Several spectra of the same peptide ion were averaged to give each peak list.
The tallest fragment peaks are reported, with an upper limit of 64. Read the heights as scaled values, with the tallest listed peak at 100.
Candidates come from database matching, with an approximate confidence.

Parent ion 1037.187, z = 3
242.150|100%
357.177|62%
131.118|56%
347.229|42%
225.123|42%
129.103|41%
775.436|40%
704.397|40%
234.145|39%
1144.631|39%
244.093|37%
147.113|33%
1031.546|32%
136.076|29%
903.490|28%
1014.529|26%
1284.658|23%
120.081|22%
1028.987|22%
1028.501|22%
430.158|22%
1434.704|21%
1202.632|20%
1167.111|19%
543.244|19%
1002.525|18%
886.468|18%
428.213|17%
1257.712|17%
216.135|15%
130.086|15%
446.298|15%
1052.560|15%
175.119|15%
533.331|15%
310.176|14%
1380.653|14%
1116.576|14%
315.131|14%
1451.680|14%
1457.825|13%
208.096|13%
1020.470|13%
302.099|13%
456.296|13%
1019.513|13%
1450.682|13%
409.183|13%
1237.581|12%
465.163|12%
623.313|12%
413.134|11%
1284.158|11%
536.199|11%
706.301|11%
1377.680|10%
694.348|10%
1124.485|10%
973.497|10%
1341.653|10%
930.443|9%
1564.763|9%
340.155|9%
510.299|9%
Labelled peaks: {"y(1)": 147.113, "y(2)": 234.145, "y(3)": 347.229, "y(4)": 446.298, "y(5)": 533.331, "y(7)": 704.397, "y(8)": 775.436, "y(9)": 903.490, "y(10)": 1031.546, "y(11)": 1144.631, "y(12)": 1257.712, "y(19)++": 1002.525, "y(21)++": 1116.576, "y(22)++": 1167.111, "y(23)++": 1202.632, "y(24)++": 1284.158, "y(27)++": 1434.704, "b(2)": 242.150, "b(3)": 357.177, "b(4)": 428.213, "b(5)": 543.244, "b(6)": 706.301, "y(1)-H2O": 129.103, "y(1)-NH3": 130.086, "y(2)-H2O": 216.135, "y(9)-NH3": 886.468, "y(10)-NH3": 1014.529, "b(2)-NH3": 225.123, "b(3)-NH3": 340.155, "int(QD)": 244.093, "int(DAD)": 302.099, "int(QDA)": 315.131, "int(QDAD)": 430.158, "int(DADY)": 465.163, "imm. Y": 136.076, "y(24)++ isotope": 1284.658}
Peptide matches:
- IQDADYATEVSNMSKAQIIQQAGNSVLSK - near certain
Modified residues: none
Molecular formula: C131H217N37O48S
Calculated monoisotopic mass: 3108.5397 Da
Matched intensity: 70%
Bond coverage: 19 of 28

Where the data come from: The material is from Escherichia coli. The fragments were produced by HCD.